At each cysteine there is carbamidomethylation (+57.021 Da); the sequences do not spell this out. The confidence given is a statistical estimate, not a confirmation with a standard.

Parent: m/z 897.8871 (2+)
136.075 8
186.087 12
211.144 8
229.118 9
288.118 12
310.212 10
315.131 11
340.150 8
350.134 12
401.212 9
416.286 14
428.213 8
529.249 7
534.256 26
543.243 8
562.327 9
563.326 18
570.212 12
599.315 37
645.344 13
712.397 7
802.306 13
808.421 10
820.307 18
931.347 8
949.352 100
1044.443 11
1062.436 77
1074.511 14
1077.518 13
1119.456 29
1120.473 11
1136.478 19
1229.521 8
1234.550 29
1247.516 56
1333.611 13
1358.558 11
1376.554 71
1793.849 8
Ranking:
#1 TSEHDSYELGQELDAT | 90%
Modifications: none; Chemical formula: C74H111N19O33; Calculated mass: 1793.7592 Da; Bonds covered: 7 of 15; Taxon: Schaalia odontolytica; Neutral mass: 1793.760 Da; Cleavage: one end was not made by the enzyme
Peak assignments: 136.075 = imm. Y | 186.087 = int. GQ | 229.118 = int. LD | 288.118 = y3-H2O | 315.131 = int. GQE | 428.213 = int. ELGQ | 570.212 = b5 | 802.306 = b7-H2O | 820.307 = b7 | 931.347 = b8-H2O | 949.352 = b8 | 1062.436 = b9 | 1119.456 = b10 | 1247.516 = b11 | 1358.558 = b12-H2O | 1376.554 = b12

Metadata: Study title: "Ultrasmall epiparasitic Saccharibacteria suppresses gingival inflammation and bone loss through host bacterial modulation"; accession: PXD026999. The origin of the sample is Schaalia odontolytica. The sample: material: cell wall; medium: brain heart infusion (BHI) broth; time: 24 h growth; extract: mutanolysin-released cell wall proteins. The protease used was trypsin. Mass spectrometer: Orbitrap Fusion.